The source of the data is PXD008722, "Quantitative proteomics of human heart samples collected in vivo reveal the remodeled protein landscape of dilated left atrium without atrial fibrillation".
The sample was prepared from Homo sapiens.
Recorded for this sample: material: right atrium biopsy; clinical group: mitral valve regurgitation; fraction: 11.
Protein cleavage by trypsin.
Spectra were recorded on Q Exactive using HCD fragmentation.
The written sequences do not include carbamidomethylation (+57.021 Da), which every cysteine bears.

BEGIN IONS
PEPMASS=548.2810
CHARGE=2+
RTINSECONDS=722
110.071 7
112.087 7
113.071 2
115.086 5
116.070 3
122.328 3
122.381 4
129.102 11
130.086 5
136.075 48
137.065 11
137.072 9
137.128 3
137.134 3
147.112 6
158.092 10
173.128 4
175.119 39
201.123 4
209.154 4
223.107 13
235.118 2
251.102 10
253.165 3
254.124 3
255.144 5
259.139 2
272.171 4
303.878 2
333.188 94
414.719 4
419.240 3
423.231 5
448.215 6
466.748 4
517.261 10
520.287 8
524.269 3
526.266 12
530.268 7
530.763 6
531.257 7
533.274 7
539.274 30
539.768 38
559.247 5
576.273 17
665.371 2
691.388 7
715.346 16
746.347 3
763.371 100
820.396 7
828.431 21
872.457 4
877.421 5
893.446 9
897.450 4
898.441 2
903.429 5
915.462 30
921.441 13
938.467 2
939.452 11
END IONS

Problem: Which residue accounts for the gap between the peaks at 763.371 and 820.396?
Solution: Delta = 57.025; match: glycine (G) (residue mass 57.021).

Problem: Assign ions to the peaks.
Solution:
| m/z | ion |
|---|---|
| 175.119 | y1 |
| 333.188 | y3 |
| 448.215 | y4 |
| 576.273 | y5 |
| 423.231 | y7^2+ |
| 466.748 | y8^2+ |
| 251.102 | b2 |
| 520.287 | b4 |
| 763.371 | b6 |
| 820.396 | b7 |
| 921.441 | b8 |
| 158.092 | y1-NH3 |
| 259.139 | y2-NH3 |
| 559.247 | y5-NH3 |
| 715.346 | y6-NH3 |
| 828.431 | y7-NH3 |
| 414.719 | y7-NH3^2+ |
| 915.462 | y8-NH3 |
| 746.347 | b6-NH3 |
| 903.429 | b8-H2O |
| 223.107 | a2 |
| 893.446 | a8 |
| 539.274 | precursor-H2O^2+ |
| 539.768 | precursor-NH3^2+ |
| 173.128 | int SL-CO |
| 201.123 | int SL |
| 112.087 | immonium R-NH3 |
| 136.075 | immonium Y |

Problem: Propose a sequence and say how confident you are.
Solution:
#1 YSLRQDGTR (confidence 0.99)

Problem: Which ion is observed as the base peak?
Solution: That peak, m/z 763.371, is b6: the first 6 residues (YSLRQD), charge 1+.

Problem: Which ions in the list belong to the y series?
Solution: y1, y3, y4, y5, y7 and y8.

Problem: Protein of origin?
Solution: Obscurin (OBSCN, Q5VST9), residues 3846 to 3854.